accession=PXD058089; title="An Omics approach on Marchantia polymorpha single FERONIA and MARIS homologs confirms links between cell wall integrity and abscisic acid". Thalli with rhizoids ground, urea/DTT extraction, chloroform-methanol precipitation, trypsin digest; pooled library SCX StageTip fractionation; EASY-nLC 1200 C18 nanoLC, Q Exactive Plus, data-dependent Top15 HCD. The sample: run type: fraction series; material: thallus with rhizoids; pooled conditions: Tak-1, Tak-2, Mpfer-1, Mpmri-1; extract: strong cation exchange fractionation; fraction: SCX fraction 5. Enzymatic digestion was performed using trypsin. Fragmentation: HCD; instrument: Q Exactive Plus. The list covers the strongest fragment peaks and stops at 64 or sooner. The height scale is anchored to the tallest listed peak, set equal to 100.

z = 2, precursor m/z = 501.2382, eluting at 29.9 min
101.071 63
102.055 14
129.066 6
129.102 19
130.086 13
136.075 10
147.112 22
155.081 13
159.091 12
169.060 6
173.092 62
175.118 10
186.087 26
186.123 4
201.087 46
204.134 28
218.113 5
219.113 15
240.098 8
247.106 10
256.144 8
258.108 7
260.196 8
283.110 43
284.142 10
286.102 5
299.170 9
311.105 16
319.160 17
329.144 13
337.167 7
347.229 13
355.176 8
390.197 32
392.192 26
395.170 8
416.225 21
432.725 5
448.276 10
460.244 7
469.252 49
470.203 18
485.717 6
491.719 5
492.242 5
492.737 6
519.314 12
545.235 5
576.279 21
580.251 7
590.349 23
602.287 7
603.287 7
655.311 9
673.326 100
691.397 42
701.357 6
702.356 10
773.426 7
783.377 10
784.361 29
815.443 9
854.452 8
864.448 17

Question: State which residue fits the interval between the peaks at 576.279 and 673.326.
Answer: Taking the difference yields 97.047, in agreement with proline (P), residue mass 97.053.

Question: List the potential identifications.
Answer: AEQPWADGK
Match confidence: very high, 99%

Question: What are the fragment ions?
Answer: y6 (673.326); immonium Q (101.071); a2 (173.092); b2 (201.087); y4 (390.197); y7-NH3 (784.361); y2 (204.134); y7-H2O(2+) (392.192); y1 (147.112); y5 (576.279); y1-H2O (129.102); PWAD internal (470.203); y3 (319.160); immonium E (102.055); b3 (329.144); y1-NH3 (130.086); immonium W (159.091); y7-H2O (783.377); EQ-H2O internal (240.098); PWA internal (355.176); EQ internal (258.108); y6(2+) (337.167); y2-H2O (186.123)
Probable co-eluting peptide: M(ox)YTAATSLK (2+, m/z 501.25): y2 (260.196); b2 (311.105); y3 (347.229); y4 (448.276); y5 (519.314); y6 (590.349); y7 (691.397)